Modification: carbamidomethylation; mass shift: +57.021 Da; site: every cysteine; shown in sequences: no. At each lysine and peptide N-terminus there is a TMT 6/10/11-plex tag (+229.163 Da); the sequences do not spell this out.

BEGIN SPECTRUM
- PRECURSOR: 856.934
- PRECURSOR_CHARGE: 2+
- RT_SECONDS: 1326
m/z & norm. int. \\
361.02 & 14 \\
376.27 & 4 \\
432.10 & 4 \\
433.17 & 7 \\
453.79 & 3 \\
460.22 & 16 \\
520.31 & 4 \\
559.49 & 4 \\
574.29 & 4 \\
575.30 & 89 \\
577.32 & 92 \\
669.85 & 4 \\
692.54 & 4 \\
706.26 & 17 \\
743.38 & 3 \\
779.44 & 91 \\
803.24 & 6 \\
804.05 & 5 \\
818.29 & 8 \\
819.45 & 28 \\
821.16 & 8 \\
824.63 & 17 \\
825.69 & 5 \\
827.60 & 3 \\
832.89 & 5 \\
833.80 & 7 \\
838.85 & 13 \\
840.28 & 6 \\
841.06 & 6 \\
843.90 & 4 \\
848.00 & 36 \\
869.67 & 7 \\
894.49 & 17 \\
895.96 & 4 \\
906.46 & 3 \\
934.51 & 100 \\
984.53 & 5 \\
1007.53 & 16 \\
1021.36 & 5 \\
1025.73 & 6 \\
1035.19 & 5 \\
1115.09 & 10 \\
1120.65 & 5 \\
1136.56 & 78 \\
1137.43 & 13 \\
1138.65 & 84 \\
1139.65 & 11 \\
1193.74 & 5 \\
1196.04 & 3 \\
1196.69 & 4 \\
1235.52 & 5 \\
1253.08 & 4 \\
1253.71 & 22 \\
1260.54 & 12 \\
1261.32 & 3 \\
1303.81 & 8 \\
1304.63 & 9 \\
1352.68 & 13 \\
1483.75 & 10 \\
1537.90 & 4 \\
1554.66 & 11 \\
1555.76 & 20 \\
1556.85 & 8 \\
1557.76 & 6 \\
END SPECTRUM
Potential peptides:
1. MVDMLDSDGSGK (99%)
Modifications: only the fixed ones
Calculated mass: 1711.8527 Da
Bond coverage: 10 of 11
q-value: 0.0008
Protein: Calpain-2 catalytic subunit (CAPN2, P17655)
Organism: Homo sapiens
Precursor neutral mass: 1711.853 Da
Peptide ends: one end was not made by the enzyme
Residues the ladder does not order: S10-G11
Peak identities:
y_1+: 376.27
b_2+: 460.22
y_3+: 520.31
b_3+: 575.30
y_4+: 577.32
y_5+: 692.54
b_4+: 706.26
y_6+: 779.44
b_5+: 819.45
precursor-H2O++: 848.00
y_7+: 894.49
a_6+: 906.46
b_6+: 934.51
y_8+: 1007.53
y_9-H2O+: 1120.65
b_8+: 1136.56
b_8+ isotope: 1137.43
y_9+: 1138.65
y_9+ isotope: 1139.65
y_10-H2O+: 1235.52
y_10+: 1253.71
y_11+: 1352.68

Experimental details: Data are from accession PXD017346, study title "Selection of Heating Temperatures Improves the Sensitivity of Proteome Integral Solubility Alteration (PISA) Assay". The sample was taken from Homo sapiens. Experimental condition: material: cell line lysate. The sample was digested using trypsin. The instrument was Orbitrap Fusion, and the fragmentation method was CID. Expect fragment mass errors of up to 0.5 m/z.